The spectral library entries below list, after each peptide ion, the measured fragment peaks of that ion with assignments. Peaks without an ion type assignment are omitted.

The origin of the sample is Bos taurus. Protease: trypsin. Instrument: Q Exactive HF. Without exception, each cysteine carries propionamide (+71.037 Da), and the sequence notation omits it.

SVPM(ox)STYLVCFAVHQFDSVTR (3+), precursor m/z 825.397
1481.687 (0.273) y12 isotope
1480.689 (0.261) y12
1306.646 (0.223) y11
1159.588 (0.200) y10
1144.554 (0.207) y19 2+
1141.576 (0.343) y10-H2O
1088.551 (0.198) y9
1022.510 (0.677) y17 2+
1013.502 (0.225) y17-H2O 2+
998.454 (0.277) b17-NH3 2+
989.483 (0.667) y8
978.983 (0.231) y16 2+
928.474 (0.219) y15 2+
895.424 (0.181) b8
852.419 (0.368) y7
846.935 (0.218) y14 2+
790.389 (0.277) y13 2+
763.364 (1.000) y19 3+
740.847 (0.246) y12 2+
724.366 (0.286) y6
495.246 (0.309) y8 2+
462.268 (0.338) y4
187.108 (0.234) b2
175.119 (0.501) y1
Conf.: 0.99

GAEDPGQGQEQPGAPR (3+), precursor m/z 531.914
939.463 (0.166) y9
625.333 (0.121) y6
497.285 (1.000) y5
400.228 (0.162) y4
373.134 (0.112) b4
272.169 (0.114) y2
258.110 (0.132) b3
249.145 (0.212) y5 2+
245.078 (0.191) int ED
240.097 (0.117) b3-H2O
175.119 (0.198) y1
129.066 (0.255) b2
Conf.: 0.99

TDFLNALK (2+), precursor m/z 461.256
820.454 (0.124) y7
705.431 (0.516) y6
558.363 (0.187) y5
445.275 (0.241) y4
375.204 (0.110) int FLN
299.171 (0.121) int LNA
260.196 (0.136) y2
217.082 (0.677) b2
189.087 (0.474) a2
147.113 (0.286) y1
130.087 (0.151) y1-NH3
129.102 (0.188) y1-H2O
120.081 (0.700) F immonium
86.097 (1.000) L/I immonium
84.081 (0.203) K-NH3 immonium
74.061 (0.558) a1
Conf.: 0.99